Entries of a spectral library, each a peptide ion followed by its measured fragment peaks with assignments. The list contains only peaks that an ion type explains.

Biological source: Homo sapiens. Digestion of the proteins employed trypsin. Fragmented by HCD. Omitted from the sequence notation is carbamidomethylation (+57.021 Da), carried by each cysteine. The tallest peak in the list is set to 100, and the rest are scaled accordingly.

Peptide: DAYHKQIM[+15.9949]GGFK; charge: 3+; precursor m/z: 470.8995
Masse 110.0714, Int. 22 <imm H>; Masse 120.0809, Int. 8 <imm F>; Masse 129.1025, Int. 50 <y1-18>; Masse 130.0863, Int. 23 <y1-17>; Masse 136.0761, Int. 58 <imm Y>; Masse 147.1128, Int. 21 <y1>;
Masse 159.0768, Int. 54 <a2>; Masse 187.0712, Int. 26 <b2>; Masse 301.1306, Int. 19 <int YH>; Masse 354.5243, Int. 20 <y9^3>; Masse 408.2242, Int. 28 <y4>; Masse 408.8781, Int. 67 <y10^3>;
Masse 429.2270, Int. 8 <int YHK>; Masse 432.5569, Int. 43 <y11^3>; Masse 449.5674, Int. 87 <p-64^3>; Masse 462.7513, Int. 29 <y8^2>; Masse 464.8942, Int. 55 <p-18^3>; Masse 465.2253, Int. 83 <p-17^3>;
Masse 491.2614, Int. 10 <y5-64>; Masse 499.2834, Int. 20 <y9-64^2>; Masse 531.2826, Int. 100 <y9^2>; Masse 555.2612, Int. 19 <y5>; Masse 580.8148, Int. 10 <y10-64^2>; Masse 612.8136, Int. 71 <y10^2>;
Masse 632.7926, Int. 27 <b11^2>; Masse 924.4951, Int. 8 <y8>
Est. probability: 99%

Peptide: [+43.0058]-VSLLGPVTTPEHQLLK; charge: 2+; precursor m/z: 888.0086
Masse 212.1031, Int. 8 <b2-18>; Masse 230.1132, Int. 23 <b2>; Masse 254.1486, Int. 7 <int GPV>; Masse 325.1865, Int. 50 <b3-18>; Masse 328.1502, Int. 10 <int TPE>; Masse 343.1971, Int. 65 <b3>;
Masse 456.2801, Int. 29 <b4>; Masse 631.8575, Int. 32 <y11^2>; Masse 638.3929, Int. 6 <y5>; Masse 660.3699, Int. 27 <y12^2>; Masse 864.4902, Int. 42 <y7>; Masse 965.5413, Int. 13 <y8>;
Masse 1066.5803, Int. 27 <y9>; Masse 1262.6929, Int. 57 <y11>; Masse 1319.7325, Int. 100 <y12>; Masse 1432.7999, Int. 11 <y13>
Est. probability: 99%

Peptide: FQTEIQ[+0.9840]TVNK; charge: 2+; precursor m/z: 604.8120
Masse 147.1125, Int. 15 <y1>; Masse 244.1286, Int. 10 <y2-17>; Masse 259.1071, Int. 21 <b2-17>; Masse 261.1554, Int. 23 <y2>; Masse 276.1339, Int. 52 <b2>; Masse 377.1803, Int. 8 <b3>;
Masse 461.2745, Int. 16 <y4>; Masse 522.2721, Int. 14 <y9-18^2>; Masse 572.3026, Int. 10 <y5-18>; Masse 590.3160, Int. 26 <y5>; Masse 596.3062, Int. 16 <p-17^2>; Masse 703.4013, Int. 24 <y6>;
Masse 832.4460, Int. 25 <y7>; Masse 916.4772, Int. 9 <y8-17>; Masse 933.4860, Int. 100 <y8>; Masse 1044.5219, Int. 17 <y9-17>
Est. probability: 99%